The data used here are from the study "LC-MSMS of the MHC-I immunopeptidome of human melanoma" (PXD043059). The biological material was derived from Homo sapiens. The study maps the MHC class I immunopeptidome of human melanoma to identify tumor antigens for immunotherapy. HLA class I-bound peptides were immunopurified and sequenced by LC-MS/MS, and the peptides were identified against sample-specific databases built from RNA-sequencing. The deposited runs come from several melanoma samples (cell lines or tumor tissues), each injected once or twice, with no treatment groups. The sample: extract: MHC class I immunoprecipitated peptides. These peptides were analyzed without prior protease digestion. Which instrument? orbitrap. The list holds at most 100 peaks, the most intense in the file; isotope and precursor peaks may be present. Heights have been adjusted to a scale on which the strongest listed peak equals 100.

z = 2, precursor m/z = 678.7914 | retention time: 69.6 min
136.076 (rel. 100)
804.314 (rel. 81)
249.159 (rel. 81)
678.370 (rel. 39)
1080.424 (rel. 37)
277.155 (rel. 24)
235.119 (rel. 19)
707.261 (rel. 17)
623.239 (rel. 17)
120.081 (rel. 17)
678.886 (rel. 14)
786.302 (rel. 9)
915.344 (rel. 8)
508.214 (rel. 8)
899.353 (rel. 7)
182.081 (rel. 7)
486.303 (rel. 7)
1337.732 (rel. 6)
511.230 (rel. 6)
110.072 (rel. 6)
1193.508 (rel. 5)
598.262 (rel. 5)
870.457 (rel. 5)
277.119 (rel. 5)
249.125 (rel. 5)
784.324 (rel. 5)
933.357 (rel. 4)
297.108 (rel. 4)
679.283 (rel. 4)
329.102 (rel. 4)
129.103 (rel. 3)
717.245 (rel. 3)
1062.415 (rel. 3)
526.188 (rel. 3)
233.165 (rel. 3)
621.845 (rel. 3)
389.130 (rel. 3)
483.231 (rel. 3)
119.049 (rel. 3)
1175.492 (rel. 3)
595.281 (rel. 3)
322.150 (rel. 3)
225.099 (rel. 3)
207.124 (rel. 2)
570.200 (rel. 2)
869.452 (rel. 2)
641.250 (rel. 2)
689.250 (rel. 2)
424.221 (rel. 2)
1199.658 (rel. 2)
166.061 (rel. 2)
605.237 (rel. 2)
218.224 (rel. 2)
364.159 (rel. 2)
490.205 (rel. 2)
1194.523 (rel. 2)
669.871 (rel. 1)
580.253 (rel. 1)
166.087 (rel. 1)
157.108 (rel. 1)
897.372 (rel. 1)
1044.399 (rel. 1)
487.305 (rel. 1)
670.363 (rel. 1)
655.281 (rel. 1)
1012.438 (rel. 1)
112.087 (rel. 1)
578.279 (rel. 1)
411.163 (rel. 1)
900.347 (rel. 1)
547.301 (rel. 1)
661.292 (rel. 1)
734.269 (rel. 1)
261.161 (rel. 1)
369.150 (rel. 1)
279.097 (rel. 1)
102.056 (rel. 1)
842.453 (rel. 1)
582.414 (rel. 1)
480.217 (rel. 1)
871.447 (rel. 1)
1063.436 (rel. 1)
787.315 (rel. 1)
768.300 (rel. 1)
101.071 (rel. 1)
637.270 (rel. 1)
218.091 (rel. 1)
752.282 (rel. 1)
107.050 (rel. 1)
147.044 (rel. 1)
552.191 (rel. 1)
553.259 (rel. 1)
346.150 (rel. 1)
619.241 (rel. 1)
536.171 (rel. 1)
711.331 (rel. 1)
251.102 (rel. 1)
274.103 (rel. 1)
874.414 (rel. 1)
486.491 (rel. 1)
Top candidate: YLFEPHSGEDY, high
Mods: none
Theoretical neutral mass: 1355.5670 Da
Precursor error: +0.9 ppm
Cleavages seen: 9 of 10
Fragment matches: y1+ = 182.081 | y2+ = 297.108 | y5+ = 570.200 | y6+ = 707.261 | y7+ = 804.314 | y8+ = 933.357 | y9+ = 1080.424 | y10+ = 1193.508 | b2+ = 277.155 | b3+ = 424.221 | b4+ = 553.259 | b7+ = 874.414 | b10+ = 1175.492 | y2-H2O+ = 279.097 | y5-H2O+ = 552.191 | y6-H2O+ = 689.250 | y7-H2O+ = 786.302 | y8-H2O+ = 915.344 | y9-H2O+ = 1062.415 | a2+ = 249.159 | internal PH-CO = 207.124 | internal HS = 225.099 | internal LF-CO = 233.165 | internal PH = 235.119 | internal FE-CO = 249.125 | internal LF = 261.161 | internal SGE = 274.103 | internal FE = 277.119 | internal PHS = 322.150 | internal EPH-H2O = 346.150 | internal EPH = 364.159 | internal SGED = 389.130 | internal HSGE = 411.163 | internal PHSGE = 508.214 | internal FEPH = 511.230 | internal PHSGED = 623.239 | E immonium = 102.056 | H immonium = 110.072 | F immonium = 120.081 | Y immonium = 136.076